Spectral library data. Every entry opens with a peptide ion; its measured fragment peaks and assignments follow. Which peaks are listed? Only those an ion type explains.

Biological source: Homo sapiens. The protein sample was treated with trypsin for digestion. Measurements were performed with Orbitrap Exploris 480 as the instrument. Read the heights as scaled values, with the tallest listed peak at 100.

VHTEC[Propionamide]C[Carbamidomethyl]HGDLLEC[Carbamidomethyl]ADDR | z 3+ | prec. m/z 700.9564
110.072	77	immonium H
133.043	5	immonium C(cam)
175.119	32	y1
209.140	24	a2
237.135	87	b2
239.112	8	internal HT
290.145	56	y2
338.182	8	b3
476.210	9	y4
546.703	29	b9-H2O 2+
555.708	27	b9 2+
603.244	9	b10-H2O 2+
612.250	11	b10 2+
636.240	33	y5
650.783	18	y11 2+
667.934	41	y16 3+
694.952	19	prec-H2O 3+
730.798	5	y12 2+
747.272	7	y6-H2O
765.284	58	y6
817.823	24	y13 2+
878.367	47	y7
882.342	18	y14 2+
923.860	19	y15-H2O 2+
932.866	100	y15 2+
991.453	36	y8
1001.398	9	y16 2+
1106.479	22	y9
1163.499	73	y10
1300.559	20	y11
1460.581	5	y12
Match confidence: 0.90